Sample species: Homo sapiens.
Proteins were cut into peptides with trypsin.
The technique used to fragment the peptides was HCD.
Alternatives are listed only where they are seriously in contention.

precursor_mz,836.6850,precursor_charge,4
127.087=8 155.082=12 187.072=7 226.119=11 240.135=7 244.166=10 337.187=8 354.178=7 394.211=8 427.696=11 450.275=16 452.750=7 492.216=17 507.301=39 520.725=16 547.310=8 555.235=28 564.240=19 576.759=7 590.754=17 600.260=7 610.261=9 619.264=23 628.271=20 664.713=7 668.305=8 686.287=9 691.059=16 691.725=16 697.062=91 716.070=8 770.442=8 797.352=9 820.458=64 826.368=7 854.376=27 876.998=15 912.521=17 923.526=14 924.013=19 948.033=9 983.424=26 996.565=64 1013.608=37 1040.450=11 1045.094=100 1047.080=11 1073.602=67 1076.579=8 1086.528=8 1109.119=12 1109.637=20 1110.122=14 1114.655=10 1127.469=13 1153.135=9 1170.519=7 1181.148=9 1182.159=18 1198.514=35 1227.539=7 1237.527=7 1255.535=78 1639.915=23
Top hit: GEGDRGGGPAEGSAGPPAALPQQTATPETSVKKPK
P(correct): 0.90
PTMs: none | Protein's organism: Homo sapiens | Order taken from the database: G1-E2, G3-G8, P9-A10, P21-A25, P27-K33, P34-K35
Matched peaks:
- int. GP-CO, 127.087
- int. GP, 155.082
- b2, 187.072
- int. PQ, 226.119
- int. PAA, 240.135
- y2, 244.166
- int. PPAA, 337.187
- int. PQQ, 354.178
- b10^2, 427.696
- int. PPAAL, 450.275
- b11^2, 492.216
- y9^2, 507.301
- b12^2, 520.725
- y15^3, 547.310
- b13-H2O^2, 555.235
- b13^2, 564.240
- b14-H2O^2, 590.754
- b15-H2O^2, 619.264
- b15^2, 628.271
- y19^3, 664.713
- b8, 686.287
- y20^3, 697.062
- y21^3, 716.070
- y15^2, 820.458
- b10, 854.376
- y16^2, 876.998
- y17^2, 912.521
- y18^2, 948.033
- b11, 983.424
- y19^2, 996.565
- y9, 1013.608
- b12, 1040.450
- y20^2, 1045.094
- y21^2, 1073.602
- y22^2, 1109.119
- y10, 1114.655
- b13, 1127.469
- a14, 1170.519
- y24^2, 1181.148
- b14, 1198.514
- a15, 1227.539
- b15-H2O, 1237.527
- b15, 1255.535
- y15, 1639.915